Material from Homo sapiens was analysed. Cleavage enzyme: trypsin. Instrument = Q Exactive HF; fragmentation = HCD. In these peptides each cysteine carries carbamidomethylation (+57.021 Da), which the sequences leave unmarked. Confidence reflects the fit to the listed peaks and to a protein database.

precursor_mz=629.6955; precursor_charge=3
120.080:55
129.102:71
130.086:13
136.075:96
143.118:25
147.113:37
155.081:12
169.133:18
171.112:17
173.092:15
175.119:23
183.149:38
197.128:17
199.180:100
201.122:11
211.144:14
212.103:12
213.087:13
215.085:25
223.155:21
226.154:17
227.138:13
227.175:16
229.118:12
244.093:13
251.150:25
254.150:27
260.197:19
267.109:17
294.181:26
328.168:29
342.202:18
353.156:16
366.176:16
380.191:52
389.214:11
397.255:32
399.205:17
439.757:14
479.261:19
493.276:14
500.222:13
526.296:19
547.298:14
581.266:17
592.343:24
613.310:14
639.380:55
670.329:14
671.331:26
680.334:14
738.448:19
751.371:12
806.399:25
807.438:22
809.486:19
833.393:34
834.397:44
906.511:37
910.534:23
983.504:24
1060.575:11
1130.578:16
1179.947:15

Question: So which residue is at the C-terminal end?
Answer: Lysine (K)

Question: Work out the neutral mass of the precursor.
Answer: Multiplying (m/z − 1.00728) by 3 gives a neutral mass of 1886.065 Da.

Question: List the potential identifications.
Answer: {"LIDLHTNVATAVLEHIK": 0.99}

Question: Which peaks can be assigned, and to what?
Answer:
- y1 +K, 147.113
- y2 +I, 260.197
- y3 +H, 397.255
- y4 +E, 526.296
- y5 +L, 639.380
- y6 +V, 738.448
- y7 +A, 809.486
- y8 +T, 910.534
- b2 +LI, 227.175
- b3 +D, 342.202
- b5 +LH, 592.343
- b7 +TN, 807.438
- b8 +V, 906.511
- y1-H2O, 129.102
- y1-NH3, 130.086
- b10-H2O, 1060.575
- a2, 199.180
- internal-HTN, 353.156
- internal-DLH, 366.176
- internal-LEH, 380.191
- internal-IDLH, 479.261
- internal-LEHI, 493.276

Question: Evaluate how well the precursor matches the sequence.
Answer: Theoretical m/z = 629.6948, thus error = +1.1 ppm.